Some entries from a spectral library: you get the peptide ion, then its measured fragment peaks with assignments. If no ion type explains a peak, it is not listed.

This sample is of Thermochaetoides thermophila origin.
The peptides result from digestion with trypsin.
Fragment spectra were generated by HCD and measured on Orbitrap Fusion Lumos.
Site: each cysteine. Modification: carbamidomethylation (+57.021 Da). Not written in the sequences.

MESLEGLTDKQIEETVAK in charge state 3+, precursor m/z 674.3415
(880.977 m/z, 100) [y16^2]; (233.097 m/z, 54) [a2]; (261.092 m/z, 45) [b2]; (716.394 m/z, 42) [y13^2]; (780.917 m/z, 38) [y14^2]
(945.497 m/z, 35) [y17^2]; (218.151 m/z, 21) [y2]; (837.459 m/z, 19) [y15^2]; (676.357 m/z, 19) [y6]; (348.125 m/z, 18) [b3]
(789.442 m/z, 17) [y7]; (1261.675 m/z, 16) [y11]; (936.493 m/z, 14) [y17-H2O^2]; (917.502 m/z, 13) [y8]; (772.409 m/z, 13) [y7-NH3]
(771.912 m/z, 12) [y14-H2O^2]; (631.340 m/z, 12) [y11^2]; (418.270 m/z, 12) [y4]; (330.115 m/z, 12) [b3-H2O]; (872.470 m/z, 11) [y16-H2O^2 13C]
(547.313 m/z, 10) [y5]; (1160.627 m/z, 9) [y10]; (871.971 m/z, 9) [y16-H2O^2]; (1045.598 m/z, 9) [y9]; (317.221 m/z, 8) [y3]
(201.125 m/z, 7) [y2-NH3]; (387.191 m/z, 7) [internal-SLEG]; (523.302 m/z, 6) [y9^2]; (687.883 m/z, 6) [y12^2]; (330.168 m/z, 6) [y6-NH3^2]
(900.479 m/z, 5) [y8-NH3]; (1431.782 m/z, 5) [y13]; (658.346 m/z, 5) [y6-H2O]; (300.158 m/z, 4) [internal-LEG]; (707.887 m/z, 4) [y13-NH3^2]
ID confidence: high

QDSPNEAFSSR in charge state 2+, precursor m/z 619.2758
(610.270 m/z, 100) [precursor-H2O^2]; (907.427 m/z, 87) [y8]; (567.289 m/z, 64) [y5]; (994.459 m/z, 59) [y9]; (454.217 m/z, 39) [y8^2]
(496.251 m/z, 35) [y4]; (810.372 m/z, 34) [y7]; (696.331 m/z, 31) [y6]; (349.183 m/z, 27) [y3]; (244.092 m/z, 27) [b2]
(226.082 m/z, 22) [b2-H2O]; (313.113 m/z, 15) [b3-H2O]; (227.066 m/z, 14) [b2-NH3]; (1109.487 m/z, 14) [y10]; (654.237 m/z, 12) [b6-NH3]
(445.701 m/z, 10) [y8-NH3^2]; (341.143 m/z, 10) [internal-PNE]
ID confidence: high

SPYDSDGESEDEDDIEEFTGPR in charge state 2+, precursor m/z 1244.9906
(1638.672 m/z, 100) [y14]; (463.182 m/z, 66) [b4]; (835.393 m/z, 59) [y7]; (1824.737 m/z, 54) [y16]; (948.476 m/z, 51) [y8]
(1422.600 m/z, 45) [y12]; (1063.503 m/z, 45) [y9]; (1307.569 m/z, 44) [y11]; (1178.530 m/z, 42) [y10]; (376.150 m/z, 41) [internal-PYD]
(706.351 m/z, 41) [y6]; (577.308 m/z, 40) [y5]; (329.193 m/z, 35) [y3]; (1551.648 m/z, 35) [y13]; (348.155 m/z, 32) [b3]
(665.241 m/z, 30) [b6]; (185.091 m/z, 28) [b2]; (430.240 m/z, 27) [y4]; (1201.479 m/z, 21) [y21^2]; (578.210 m/z, 21) [internal-PYDSD]
(851.306 m/z, 20) [b8]; (1939.774 m/z, 17) [y17]; (833.289 m/z, 16) [b8-H2O]; (272.171 m/z, 15) [y2]; (1235.985 m/z, 14) [precursor-H2O^2]
(1767.721 m/z, 13) [y15]; (647.231 m/z, 13) [b6-H2O]; (330.145 m/z, 12) [b3-H2O]; (550.214 m/z, 12) [b5]; (722.256 m/z, 11) [b7]
(445.167 m/z, 11) [b4-H2O]; (823.309 m/z, 10) [a8]
ID confidence: high

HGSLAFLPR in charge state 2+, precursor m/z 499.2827
(860.498 m/z, 100) [y8]; (195.088 m/z, 44) [b2]; (803.477 m/z, 43) [y7]; (490.277 m/z, 26) [precursor-H2O^2]; (603.361 m/z, 17) [y5]
(716.445 m/z, 14) [y6]; (255.145 m/z, 14) [y2-NH3]; (282.120 m/z, 10) [b3]; (532.324 m/z, 9) [y4]; (785.467 m/z, 8) [y7-H2O]
(272.172 m/z, 6) [y2]; (395.204 m/z, 4) [b4]; (466.241 m/z, 4) [b5]; (726.394 m/z, 4) [b7]; (842.487 m/z, 4) [y8-H2O]
(613.309 m/z, 4) [b6]; (385.256 m/z, 3) [y3]; (708.384 m/z, 2) [b7-H2O]; (264.109 m/z, 2) [b3-H2O]; (367.210 m/z, 2) [a4]
(368.229 m/z, 2) [y3-NH3]; (377.193 m/z, 2) [b4-H2O]; (698.398 m/z, 2) [a7]; (329.182 m/z, 2) [internal-GSLA]; (438.245 m/z, 1) [a5]
ID confidence: high